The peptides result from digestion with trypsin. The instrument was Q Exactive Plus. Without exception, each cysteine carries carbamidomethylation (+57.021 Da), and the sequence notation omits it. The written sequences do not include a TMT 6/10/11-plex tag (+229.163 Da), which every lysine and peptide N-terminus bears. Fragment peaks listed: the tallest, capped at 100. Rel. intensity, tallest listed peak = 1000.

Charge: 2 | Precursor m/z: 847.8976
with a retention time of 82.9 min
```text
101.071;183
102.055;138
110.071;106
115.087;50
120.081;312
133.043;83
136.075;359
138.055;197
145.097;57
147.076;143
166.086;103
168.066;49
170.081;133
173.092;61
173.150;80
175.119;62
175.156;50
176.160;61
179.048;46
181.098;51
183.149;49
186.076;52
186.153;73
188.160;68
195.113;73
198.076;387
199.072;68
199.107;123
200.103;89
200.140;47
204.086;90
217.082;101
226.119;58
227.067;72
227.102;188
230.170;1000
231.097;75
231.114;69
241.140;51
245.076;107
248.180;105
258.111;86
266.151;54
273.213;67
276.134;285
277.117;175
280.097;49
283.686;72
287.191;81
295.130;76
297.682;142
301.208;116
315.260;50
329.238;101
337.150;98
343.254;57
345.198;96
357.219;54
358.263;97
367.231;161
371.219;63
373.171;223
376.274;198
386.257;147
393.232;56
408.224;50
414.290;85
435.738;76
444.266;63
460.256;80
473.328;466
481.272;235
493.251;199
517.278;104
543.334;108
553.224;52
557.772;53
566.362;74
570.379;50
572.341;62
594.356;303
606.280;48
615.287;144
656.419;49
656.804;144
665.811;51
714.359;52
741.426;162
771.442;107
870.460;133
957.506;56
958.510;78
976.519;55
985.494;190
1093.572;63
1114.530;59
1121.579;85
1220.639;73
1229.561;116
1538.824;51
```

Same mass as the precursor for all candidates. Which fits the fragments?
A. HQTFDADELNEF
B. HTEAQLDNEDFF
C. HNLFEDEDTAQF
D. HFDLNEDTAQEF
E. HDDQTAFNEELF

The answer is C. Tally of matched b and y ions: 3 for A, 2 for B, 13 for C, 5 for D and 2 for E.

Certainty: firm, 99%
Identified fragments:
ion	m/z
Q immonium	101.071
E immonium	102.055
H immonium	110.071
F immonium	120.081
y1+	166.086
whole tag	230.170
y2-H2O+	276.134
y2-NH3+	277.117
b1+	367.231
b2+	481.272
b6++	493.251
b7++	557.772
a3+	566.362
b3+	594.356
b8-H2O++	606.280
b8++	615.287
b9-H2O++	656.804
b9++	665.811
b4+	741.426
b5+	870.460
b6+	985.494
b7+	1114.530
b8+	1229.561